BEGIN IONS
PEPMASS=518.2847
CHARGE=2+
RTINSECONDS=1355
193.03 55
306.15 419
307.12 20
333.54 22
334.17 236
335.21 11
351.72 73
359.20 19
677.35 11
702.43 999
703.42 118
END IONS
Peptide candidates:
1. [Carbamidomethyl]-YLPFVPSR (0.35)
2. something unlisted (0.65)
Peak annotations:
| m/z | ion |
|---|---|
| 702.43 | y6 |
| 306.15 | a2 |
| 334.17 | b2 |
| 703.42 | y6 iso1 |
| 351.72 | y6++ |
| 193.03 | a1 |
| 359.20 | y3 |
| 677.35 | b5 |

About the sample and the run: Sampled organism(s): Homo sapiens. Sample details: material: nucleus pulposus tissue; extract: total protein (RIPA and 2% SDS), SDS-PAGE pre-fractionated. The protease here was trypsin. The instrument was LTQ Orbitrap Velos, and the fragmentation method was CID. Fragment masses are of low resolution, good to about 0.5 m/z.